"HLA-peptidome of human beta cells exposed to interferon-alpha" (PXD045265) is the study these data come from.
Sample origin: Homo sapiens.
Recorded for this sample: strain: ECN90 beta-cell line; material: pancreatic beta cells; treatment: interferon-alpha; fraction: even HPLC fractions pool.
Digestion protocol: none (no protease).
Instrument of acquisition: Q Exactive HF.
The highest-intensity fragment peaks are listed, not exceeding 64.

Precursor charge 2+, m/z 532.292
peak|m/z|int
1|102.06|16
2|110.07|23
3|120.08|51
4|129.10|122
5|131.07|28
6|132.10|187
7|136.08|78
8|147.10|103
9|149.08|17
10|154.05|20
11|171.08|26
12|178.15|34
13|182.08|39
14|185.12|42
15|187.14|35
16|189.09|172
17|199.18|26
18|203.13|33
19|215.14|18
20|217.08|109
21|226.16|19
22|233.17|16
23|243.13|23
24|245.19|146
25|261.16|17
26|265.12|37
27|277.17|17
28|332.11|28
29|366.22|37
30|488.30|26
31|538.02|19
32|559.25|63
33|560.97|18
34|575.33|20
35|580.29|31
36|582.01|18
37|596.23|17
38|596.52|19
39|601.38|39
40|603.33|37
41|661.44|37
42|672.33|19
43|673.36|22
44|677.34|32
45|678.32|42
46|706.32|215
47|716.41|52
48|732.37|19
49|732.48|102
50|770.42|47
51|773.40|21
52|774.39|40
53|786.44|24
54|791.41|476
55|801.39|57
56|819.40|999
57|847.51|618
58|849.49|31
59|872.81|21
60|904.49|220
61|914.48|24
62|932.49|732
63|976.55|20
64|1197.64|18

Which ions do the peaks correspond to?
y_1 +I 132.10
y_2 +L 245.19
y_5 +RFL 661.44
y_6 +A 732.48
y_7 +D 847.51
y_8 +E 976.55
b_2 +SE 217.08
b_3 +D 332.11
b_5 +AR 559.25
b_6 +F 706.32
b_7 +L 819.40
b_8 +L 932.49
b_7-H2O 801.39
b_8-H2O 914.48
a_2 189.09
a_6 678.32
a_7 791.41
a_8 904.49
FL-CO internal 233.17
FL internal 261.16
ARFL internal 488.30
Imm-E 102.06
Imm-F 120.08

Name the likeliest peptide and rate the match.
{"SEDARFLLI": 0.99}

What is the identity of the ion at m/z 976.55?
The peak at m/z 976.55 belongs to y_8, i.e. the last 8 residues (EDARFLLI), charge 1+.

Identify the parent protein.
WD repeat-containing protein 90 (WDR90, Q96KV7), residues 937 to 945.

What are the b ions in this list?
b2, b3, b5, b6, b7 and b8.